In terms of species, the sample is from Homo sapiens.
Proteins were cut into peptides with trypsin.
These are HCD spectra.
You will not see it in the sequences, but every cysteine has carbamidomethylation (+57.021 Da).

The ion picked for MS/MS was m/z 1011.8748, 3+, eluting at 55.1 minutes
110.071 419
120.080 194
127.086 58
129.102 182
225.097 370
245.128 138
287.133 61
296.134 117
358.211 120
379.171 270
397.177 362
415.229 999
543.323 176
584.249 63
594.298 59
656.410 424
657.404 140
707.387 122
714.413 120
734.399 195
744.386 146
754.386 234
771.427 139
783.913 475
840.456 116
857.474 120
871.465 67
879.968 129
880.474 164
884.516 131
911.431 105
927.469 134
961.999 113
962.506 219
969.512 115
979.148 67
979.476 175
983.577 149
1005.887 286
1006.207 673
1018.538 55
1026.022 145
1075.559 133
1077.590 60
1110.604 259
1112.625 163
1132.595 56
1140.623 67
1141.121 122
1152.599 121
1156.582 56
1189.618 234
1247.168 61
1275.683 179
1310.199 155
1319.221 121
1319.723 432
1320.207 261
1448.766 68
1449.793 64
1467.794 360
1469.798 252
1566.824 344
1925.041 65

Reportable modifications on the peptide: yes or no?
No modification to report.

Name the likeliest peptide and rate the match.
HSATPFLKVEPFLPGHYEVLDLKPNGK
Reliability: 99%

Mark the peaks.
mz,ion
415.229,y4
543.323,y5
656.410,y6
771.427,y7
884.516,y8
983.577,y9
1112.625,y10
1275.683,y11
1566.824,y14
783.913,y14 2+
840.456,y15 2+
962.506,y17 2+
1140.623,y20 2+
1319.221,y23 2+
1448.766,y26 2+
225.097,b2
296.134,b3
397.177,b4
754.386,b7
1110.604,b10
1467.794,b13
734.399,b13 2+
879.968,b16 2+
1026.022,b18 2+
1075.559,b19 2+
1189.618,b21 2+
1310.199,b23 2+
129.102,y1-H2O
1018.538,y18-NH3 2+
379.171,b4-H2O
1449.793,b13-H2O
871.465,b16-NH3 2+
1006.207,p-NH3 3+
245.128,PF internal
358.211,PFL internal
714.413,PFLKVE internal
110.071,immonium H
120.080,immonium F
880.474,b16 2+ M+1
1141.121,y20 2+ M+1

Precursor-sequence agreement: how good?
The calculated m/z comes out at 1011.8781, for an error of -3.2 ppm.

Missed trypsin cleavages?
The enzyme failed to cut after K8, giving a count of 1.